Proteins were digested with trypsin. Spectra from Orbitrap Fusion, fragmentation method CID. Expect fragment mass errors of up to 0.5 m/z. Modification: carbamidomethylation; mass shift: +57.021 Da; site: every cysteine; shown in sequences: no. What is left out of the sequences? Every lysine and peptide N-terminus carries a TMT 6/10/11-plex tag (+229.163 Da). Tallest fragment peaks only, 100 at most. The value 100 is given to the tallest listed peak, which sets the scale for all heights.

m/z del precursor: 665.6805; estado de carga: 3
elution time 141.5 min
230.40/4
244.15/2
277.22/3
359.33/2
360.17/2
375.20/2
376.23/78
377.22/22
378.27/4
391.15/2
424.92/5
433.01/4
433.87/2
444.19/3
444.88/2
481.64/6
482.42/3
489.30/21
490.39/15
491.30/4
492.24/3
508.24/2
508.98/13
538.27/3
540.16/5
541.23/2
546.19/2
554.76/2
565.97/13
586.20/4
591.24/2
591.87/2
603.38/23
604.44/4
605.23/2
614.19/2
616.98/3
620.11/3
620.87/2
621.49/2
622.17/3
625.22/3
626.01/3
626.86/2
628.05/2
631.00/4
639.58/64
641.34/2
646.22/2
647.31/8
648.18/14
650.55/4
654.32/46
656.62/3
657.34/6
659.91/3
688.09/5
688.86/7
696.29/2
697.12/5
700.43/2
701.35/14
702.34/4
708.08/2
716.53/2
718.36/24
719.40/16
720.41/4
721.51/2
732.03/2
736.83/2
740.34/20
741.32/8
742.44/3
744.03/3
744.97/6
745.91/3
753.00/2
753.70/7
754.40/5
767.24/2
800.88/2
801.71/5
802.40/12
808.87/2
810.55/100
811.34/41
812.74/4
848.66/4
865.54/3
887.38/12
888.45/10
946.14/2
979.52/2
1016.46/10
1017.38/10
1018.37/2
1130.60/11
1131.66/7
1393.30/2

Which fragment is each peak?
m/z 810.55: b11^2+
m/z 376.23: y1
m/z 639.58: b8^2+
m/z 718.36: y4
m/z 603.38: y3
m/z 489.30: y2
m/z 740.34: b4
m/z 701.35: y4-NH3
m/z 508.98: b6^2+
m/z 565.97: b7^2+
m/z 887.38: b5
m/z 1130.60: b7
m/z 1016.46: b6
m/z 741.32: b4 isotope
m/z 1131.66: b7 isotope
m/z 702.34: y4-NH3 isotope
m/z 604.44: y3 isotope
m/z 865.54: y5
m/z 979.52: y6
m/z 554.76: y7^2+
m/z 700.43: y4-H2O
m/z 641.34: a3

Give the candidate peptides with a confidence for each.
FYEAFENFDNLK - firm